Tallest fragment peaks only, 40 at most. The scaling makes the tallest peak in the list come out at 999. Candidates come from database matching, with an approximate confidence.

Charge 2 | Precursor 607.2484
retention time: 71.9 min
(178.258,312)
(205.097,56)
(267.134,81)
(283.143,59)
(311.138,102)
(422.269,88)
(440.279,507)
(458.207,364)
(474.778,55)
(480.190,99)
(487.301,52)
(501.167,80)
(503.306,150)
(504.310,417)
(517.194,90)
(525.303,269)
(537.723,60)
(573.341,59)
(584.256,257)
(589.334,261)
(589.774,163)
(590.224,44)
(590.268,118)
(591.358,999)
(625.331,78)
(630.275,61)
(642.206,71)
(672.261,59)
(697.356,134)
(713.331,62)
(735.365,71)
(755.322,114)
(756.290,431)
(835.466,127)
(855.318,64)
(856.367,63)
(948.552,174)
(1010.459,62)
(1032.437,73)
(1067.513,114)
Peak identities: {"y4": 501.167, "y7 +PGT": 756.290, "b2 +YF": 311.138, "b3 +F": 458.207, "b6 +PGT": 713.331, "a2": 283.143}
Top candidate: YFFPGTGDM(ox)Y
Assignment confidence: fairly high, 90%
Monoisotopic mass: 1212.4798 Da | Precursor mass error: +2.0 ppm | Intensity explained: 17% | Bonds covered: 3 of 9 | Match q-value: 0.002 | Species: Homo sapiens | Precursor neutral mass: 1212.482 Da | Order not fixed by the main ion series: Y1-F2, P4-T6, G7-Y10

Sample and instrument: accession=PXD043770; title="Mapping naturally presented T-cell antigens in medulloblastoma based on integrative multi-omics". Sample from Homo sapiens. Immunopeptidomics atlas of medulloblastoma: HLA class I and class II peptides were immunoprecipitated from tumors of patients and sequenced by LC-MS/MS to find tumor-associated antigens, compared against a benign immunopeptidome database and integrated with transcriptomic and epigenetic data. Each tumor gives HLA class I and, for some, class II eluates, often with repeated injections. Recorded for this sample: material: brain tumor tissue; clinical group: medulloblastoma; extract: HLA class I immunoprecipitation (W6/32). No protease was added before measurement. Recorded with CID fragmentation (instrument: Orbitrap Fusion Lumos).